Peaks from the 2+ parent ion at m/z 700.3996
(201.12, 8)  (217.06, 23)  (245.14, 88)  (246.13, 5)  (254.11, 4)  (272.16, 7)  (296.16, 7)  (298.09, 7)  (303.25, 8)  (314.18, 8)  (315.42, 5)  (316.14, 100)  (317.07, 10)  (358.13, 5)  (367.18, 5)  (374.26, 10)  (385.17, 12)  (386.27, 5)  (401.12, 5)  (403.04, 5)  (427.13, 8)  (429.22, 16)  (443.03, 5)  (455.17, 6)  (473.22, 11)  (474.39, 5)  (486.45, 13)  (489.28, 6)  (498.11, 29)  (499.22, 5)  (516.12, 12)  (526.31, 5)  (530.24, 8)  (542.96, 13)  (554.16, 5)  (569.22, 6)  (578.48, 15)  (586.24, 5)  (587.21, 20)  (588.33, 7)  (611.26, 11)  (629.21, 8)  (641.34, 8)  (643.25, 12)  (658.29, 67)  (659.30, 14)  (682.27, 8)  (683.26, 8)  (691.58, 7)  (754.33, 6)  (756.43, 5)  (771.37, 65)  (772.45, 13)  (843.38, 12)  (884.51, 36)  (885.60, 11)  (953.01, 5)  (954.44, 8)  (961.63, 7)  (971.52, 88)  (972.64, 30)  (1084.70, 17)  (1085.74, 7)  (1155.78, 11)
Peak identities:
mz,ion
316.14,b3
245.14,b2
971.52,y9
658.29,y6
771.37,y7
884.51,y8
972.64,y9 iso1
498.11,b5-H2O
217.06,a2
587.21,y5
1084.70,y10
429.22,b4
578.48,y11(2+)
659.30,y6 iso1
542.96,y10(2+)
486.45,y9(2+)
772.45,y7 iso1
643.25,y12(2+)
516.12,b5
611.26,b6-H2O
473.22,y4
1155.78,y11
885.60,y8 iso1
303.25,y2
641.34,y6-NH3
954.44,y9-NH3
629.21,b6
1085.74,y10 iso1
588.33,y5 iso1
298.09,b3-H2O
754.33,y7-NH3
455.17,y4-H2O
499.22,b5-H2O iso1
401.12,a4
474.39,y4 iso1
Top hit: DEALSLIANGLRK
Confidence: secure, 99%
Molecular formula: C60H106N18O20
Monoisotopic mass: 1398.7831 Da
Precursor error: +1.1 ppm
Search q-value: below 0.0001
Protein match: Gamma-glutamyl phosphate reductase (proA, P39821)
Position in protein: 27-39
Protein's organism: Bacillus subtilis
Measured neutral mass: 1398.785 Da

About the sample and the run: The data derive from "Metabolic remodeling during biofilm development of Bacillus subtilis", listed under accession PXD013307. In terms of species, the sample is from Bacillus subtilis subsp. subtilis NCIB 3610 = ATCC 6051 = DSM 10. Conditions of this sample: strain: NCIB 3610; material: pellicle biofilm cells; time: 28 h. The proteins underwent trypsin digestion. Fragmentation method: HCD. MS2 resolution: low (0.5 m/z tolerance).